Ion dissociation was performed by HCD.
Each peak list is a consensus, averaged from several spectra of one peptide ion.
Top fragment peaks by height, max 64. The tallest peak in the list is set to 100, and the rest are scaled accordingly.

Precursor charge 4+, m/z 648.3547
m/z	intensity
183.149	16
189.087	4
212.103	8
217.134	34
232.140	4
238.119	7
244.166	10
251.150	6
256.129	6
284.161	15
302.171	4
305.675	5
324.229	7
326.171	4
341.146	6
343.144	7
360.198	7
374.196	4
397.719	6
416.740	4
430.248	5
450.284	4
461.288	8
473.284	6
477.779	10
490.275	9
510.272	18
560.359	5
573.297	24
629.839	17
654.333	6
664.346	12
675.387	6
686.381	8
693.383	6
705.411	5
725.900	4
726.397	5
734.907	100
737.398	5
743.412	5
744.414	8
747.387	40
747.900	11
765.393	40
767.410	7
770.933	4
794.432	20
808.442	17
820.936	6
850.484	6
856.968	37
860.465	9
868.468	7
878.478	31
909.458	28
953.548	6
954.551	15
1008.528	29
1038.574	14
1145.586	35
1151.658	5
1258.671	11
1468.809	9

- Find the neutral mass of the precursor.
  (m/z − 1.00728) × 4 = 2589.390 Da.

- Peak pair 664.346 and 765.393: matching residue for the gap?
  Delta = 101.047; match: threonine (T) (residue mass 101.048).

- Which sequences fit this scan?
  KAFYPGTLPFPLLHVDTGWKFR - 99%

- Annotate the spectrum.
  217.134: y3-NH3++
238.119: int(PGT-H2O)
251.150: int(LH)
256.129: int(PGT)
324.229: int(PLL)
374.196: b7-H2O++
397.719: y6++
450.284: y3+
461.288: int(PLLH)
490.275: y12+++
510.272: b4+
560.359: int(PLLHV)
573.297: y9++
629.839: y10++
664.346: b6+
675.387: int(PLLHVD)
686.381: y11++
693.383: y5+
705.411: int(PFPLLH)
725.900: y12-H2O++
726.397: y12-NH3++
734.907: y12++
737.398: a7+
747.387: b7-H2O+
765.393: b7+
794.432: y6+
808.442: y13++
850.484: a8+
856.968: y14++
860.465: b8-H2O+
878.478: b8+
909.458: y7+
1008.528: y8+
1145.586: y9+
1258.671: y10+
1468.809: y12+